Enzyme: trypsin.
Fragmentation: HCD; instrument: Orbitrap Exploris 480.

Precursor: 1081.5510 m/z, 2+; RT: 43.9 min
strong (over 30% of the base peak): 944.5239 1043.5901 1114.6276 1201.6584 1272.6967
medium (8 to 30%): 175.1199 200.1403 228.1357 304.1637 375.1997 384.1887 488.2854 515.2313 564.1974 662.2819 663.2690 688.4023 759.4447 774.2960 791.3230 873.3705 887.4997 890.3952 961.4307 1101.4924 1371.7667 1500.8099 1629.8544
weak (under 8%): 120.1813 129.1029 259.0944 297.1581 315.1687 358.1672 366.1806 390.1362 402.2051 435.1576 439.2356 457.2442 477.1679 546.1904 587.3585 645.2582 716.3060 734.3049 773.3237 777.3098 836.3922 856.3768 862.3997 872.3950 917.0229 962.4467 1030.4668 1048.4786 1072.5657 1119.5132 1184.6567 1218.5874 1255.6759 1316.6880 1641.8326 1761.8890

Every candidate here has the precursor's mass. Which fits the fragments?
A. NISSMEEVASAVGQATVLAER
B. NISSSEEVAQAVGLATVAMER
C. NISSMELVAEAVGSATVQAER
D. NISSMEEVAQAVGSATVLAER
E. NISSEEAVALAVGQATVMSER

NISSMEEVASAVGQATVLAER, option A.

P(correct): 99%
Labelled peaks: {"y1": 175.1199, "a2": 200.1403, "b2": 228.1357, "internal EE": 259.0944, "b3-H2O": 297.1581, "y2": 304.1637, "b3": 315.1687, "y3": 375.1997, "b4-H2O": 384.1887, "internal MEE": 390.1362, "b4": 402.2051, "internal SSME": 435.1576, "internal SMEE": 477.1679, "y4": 488.2854, "b5-H2O": 515.2313, "y5": 587.3585, "b6-NH3": 645.2582, "b6": 662.2819, "y6": 688.4023, "y7": 759.4447, "b7-H2O": 773.3237, "b7-NH3": 774.2960, "b7": 791.3230, "a8": 862.3997, "b8-H2O": 872.3950, "b8-NH3": 873.3705, "y8": 887.4997, "b8": 890.3952, "y9": 944.5239, "b9": 961.4307, "b10-H2O": 1030.4668, "y10": 1043.5901, "b10": 1048.4786, "b11-H2O": 1101.4924, "y11": 1114.6276, "b11": 1119.5132, "y12": 1201.6584, "b12": 1218.5874, "y13-NH3": 1255.6759, "y13": 1272.6967, "y14": 1371.7667, "y15": 1500.8099, "y16": 1629.8544}